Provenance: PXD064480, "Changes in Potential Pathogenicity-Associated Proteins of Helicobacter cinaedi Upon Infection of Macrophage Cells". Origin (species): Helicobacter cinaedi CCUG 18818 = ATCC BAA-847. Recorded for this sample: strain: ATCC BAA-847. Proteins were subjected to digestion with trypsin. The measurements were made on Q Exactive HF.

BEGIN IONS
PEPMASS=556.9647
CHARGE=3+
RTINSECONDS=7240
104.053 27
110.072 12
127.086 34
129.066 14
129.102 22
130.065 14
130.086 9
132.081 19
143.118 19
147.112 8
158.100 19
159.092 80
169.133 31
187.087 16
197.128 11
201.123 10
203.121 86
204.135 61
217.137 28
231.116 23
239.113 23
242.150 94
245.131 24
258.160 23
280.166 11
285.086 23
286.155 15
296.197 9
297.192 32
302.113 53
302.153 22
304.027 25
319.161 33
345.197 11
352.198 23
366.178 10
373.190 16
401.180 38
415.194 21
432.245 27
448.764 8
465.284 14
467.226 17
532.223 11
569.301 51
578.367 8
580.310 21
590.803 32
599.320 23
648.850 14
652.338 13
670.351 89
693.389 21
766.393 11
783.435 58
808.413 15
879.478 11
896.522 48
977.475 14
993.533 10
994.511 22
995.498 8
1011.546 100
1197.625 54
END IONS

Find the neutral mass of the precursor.
The expression (m/z − 1.00728) × 3 evaluates to 1667.872 Da.

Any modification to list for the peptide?
Yes, the peptide carries deamidation on N13.

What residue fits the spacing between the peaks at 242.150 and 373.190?
They sit 131.040 apart, and that matches methionine (M) (residue mass 131.040).

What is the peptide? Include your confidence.
1. AGLMVWDLITHIN[Deamidated]GK (confidence 99%)

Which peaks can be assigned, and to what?
104.053 [immonium M] | 110.072 [immonium H] | 129.066 [b2] | 129.102 [y1-H2O] | 130.086 [y1-NH3] | 147.112 [y1] | 159.092 [immonium W] | 203.121 [int. MV-CO] | 204.135 [y2] | 217.137 [int. LM-CO] | 231.116 [int. MV] | 239.113 [int. TH] | 242.150 [b3] | 245.131 [int. LM] | 258.160 [int. VW-CO] | 286.155 [int. VW] | 302.113 [int. WD] | 302.153 [int. GLM] | 319.161 [y3] | 345.197 [a4] | 352.198 [int. ITH] | 366.178 [int. HIN[Deamidated]] | 373.190 [b4] | 401.180 [int. VWD] | 432.245 [y4] | 448.764 [y8++] | 465.284 [int. LITH] | 467.226 [int. THIN[Deamidated]] | 532.223 [int. MVWD] | 569.301 [y5] | 590.803 [y10-NH3++] | 599.320 [y10++] | 648.850 [y11++] | 652.338 [y6-H2O] | 670.351 [y6] | 783.435 [y7] | 896.522 [y8] | 993.533 [y9-H2O] | 994.511 [y9-NH3] | 1011.546 [y9] | 1197.625 [y10]